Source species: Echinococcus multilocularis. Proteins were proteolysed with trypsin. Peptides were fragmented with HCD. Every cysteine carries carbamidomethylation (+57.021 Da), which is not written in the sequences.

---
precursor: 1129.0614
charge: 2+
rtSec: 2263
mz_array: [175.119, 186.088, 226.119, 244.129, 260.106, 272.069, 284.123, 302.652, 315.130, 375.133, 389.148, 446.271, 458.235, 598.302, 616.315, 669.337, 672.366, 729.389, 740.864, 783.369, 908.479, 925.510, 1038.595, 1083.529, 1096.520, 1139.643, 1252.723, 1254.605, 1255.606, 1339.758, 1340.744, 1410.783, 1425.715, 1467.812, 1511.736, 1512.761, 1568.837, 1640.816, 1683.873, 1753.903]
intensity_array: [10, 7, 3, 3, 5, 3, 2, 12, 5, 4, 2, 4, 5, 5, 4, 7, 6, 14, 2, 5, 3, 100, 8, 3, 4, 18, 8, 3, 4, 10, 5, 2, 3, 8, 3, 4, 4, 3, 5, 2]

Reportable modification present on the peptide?
No, none.

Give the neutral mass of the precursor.
It comes to 2256.108 Da, via (m/z − 1.00728) × 2.

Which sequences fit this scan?
- GQECVDTGASITIPVGPETLGR	99%

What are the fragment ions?
175.12	y1
186.09	b2
260.11	internal CV
284.12	internal GPE
315.13	b3
375.13	internal CVD
389.15	internal ECV
446.27	y4
672.37	y6
729.39	y7
908.48	y9-NH3
925.51	y9
1038.60	y10
1139.64	y11
1252.72	y12
1339.76	y13
1410.78	y14
1467.81	y15
1683.87	y17

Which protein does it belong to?
ATP synthase subunit beta (EmuJ_000752000, A0A068YCF1), residues 114 to 135.

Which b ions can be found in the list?
b2 and b3.

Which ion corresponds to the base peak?
The ion y9 gives the peak at m/z 925.510; it corresponds to the last 9 residues (PVGPETLGR), charge 1+.